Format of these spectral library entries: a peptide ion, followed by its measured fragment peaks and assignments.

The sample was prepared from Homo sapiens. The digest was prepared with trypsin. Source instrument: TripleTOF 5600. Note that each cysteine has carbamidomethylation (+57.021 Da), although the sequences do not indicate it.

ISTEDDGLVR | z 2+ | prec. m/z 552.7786
84.09 9
86.10 38 Imm-L/I
136.08 8
175.11 13
195.07 8
201.12 12 b2
212.11 8
213.08 9
224.12 10
240.10 10
243.10 9
245.08 12
257.16 8 y2-NH3
266.13 12
279.09 8
284.16 14 b3-H2O
312.18 12
355.21 9
359.19 9
402.17 12
411.25 12
412.26 11
419.23 9
443.73 8
444.29 21
444.30 29 y4
452.72 14 y8^2
478.24 8
482.57 23
500.24 8
516.22 8
517.30 18
543.78 9 precursor-H2O^2
546.31 13
559.32 29 y5
611.36 19
657.30 8
674.31 16
674.34 33 y6
674.37 10
687.36 10
708.43 9
709.35 20
746.39 10
765.44 14
793.38 8
803.39 41 y7
808.34 7
817.45 9
818.43 8
822.44 15
838.37 12
846.40 8
886.42 14 y8-H2O
904.40 24
904.45 52 y8
941.35 13
948.48 8
955.41 12
955.46 13
991.42 12
991.45 21
991.48 100 y9
Confidence: 99%

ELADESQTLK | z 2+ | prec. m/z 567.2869
86.09 30 Imm-L/I
136.07 16
136.08 51
147.11 22 y1
175.12 21
193.09 17
197.13 22
201.12 24
215.14 59 a2
216.09 19
221.10 13
225.12 16 b2-H2O
229.11 14
243.13 30 b2
245.08 13
246.12 14
251.10 16
268.16 13
290.11 13
308.12 21
316.12 21
318.12 16
327.13 15
361.25 21 y3
400.22 16
412.22 13
463.20 25
463.78 13
489.30 19 y4
516.81 13
517.31 35
518.30 54
520.21 33
520.23 87
549.28 22
558.30 21
576.32 38
576.34 51 y5
614.23 19
683.29 100
683.33 16
687.36 17 y6-H2O
690.35 25
705.36 23
705.39 54 y6
714.42 13
775.41 14
791.41 16
798.28 22
798.32 81
798.36 33
799.42 16
802.40 19 y7-H2O
820.38 51
820.42 65 y7
873.46 19
891.40 27
891.45 92 y8
891.47 38
891.49 16
906.40 19
906.44 27
1018.39 16
Confidence: 99%

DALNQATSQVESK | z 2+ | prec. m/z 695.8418
86.09 32 Imm-L/I
173.10 14
187.07 35
200.13 18
220.09 17
226.08 14
228.13 35 int. LN
234.14 52 y2
243.11 28 int. NQ
251.10 15
279.11 14
280.11 14
296.12 15
300.15 41
301.14 9
314.13 28
327.14 14
345.17 31 y3-H2O
363.19 38 y3
397.17 14 b4-NH3
414.20 17 b4
429.21 15
462.25 29 y4
466.16 14
509.25 28
525.23 15 b5-NH3
542.26 35 b5
579.25 14
590.30 14 y5
596.28 18 b6-NH3
613.28 16 b6
663.35 15
677.34 59 y6
686.39 16
687.33 28 precursor-NH3^2
719.33 11
778.37 24
778.41 81 y7
819.42 11
832.43 14
848.41 22
849.43 100 y8
849.47 49
851.40 11
960.47 29 y9-NH3
961.49 18
977.47 35 y9
978.49 9
980.52 13
1074.48 18 y10-NH3
1074.54 17
1091.48 14
1091.52 24 y10
1091.55 21
1091.60 10
1092.54 31
1171.52 14
1205.62 10
Confidence: 99%

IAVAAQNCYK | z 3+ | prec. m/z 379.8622
84.04 23 Imm-Q-NH3
86.10 41 Imm-L/I
129.10 12 y1-H2O
136.07 23 Imm-Y
157.13 17 a2
159.11 35
175.12 15
185.13 32 b2
187.11 19
202.08 12
230.08 44
239.17 13
242.15 21 int. AVA
256.17 15
275.08 17
277.67 16
281.11 17
284.20 73 b3
286.15 17
292.16 24
303.18 32
310.18 40 y2
313.19 31 int. AVAA
322.70 11
327.20 25
343.16 32
355.23 56 b4
355.24 39
362.68 13
371.19 12
371.24 20
386.11 14
398.28 19 a5
409.24 12
416.25 52
416.27 77
426.27 20 b5
426.29 12
443.30 15
470.21 54 y3
473.26 12
477.22 12 y8^2
486.27 14
494.74 13
529.35 78
542.33 13
567.21 22
567.23 19 y4-NH3
572.30 47
572.32 55
584.24 100
584.26 99 y4
644.36 14
644.38 28
654.36 34
678.22 12
678.25 30
695.29 85 y5-NH3
696.26 13
837.36 13 y7-NH3
854.37 12
854.39 16 y7
Confidence: 99%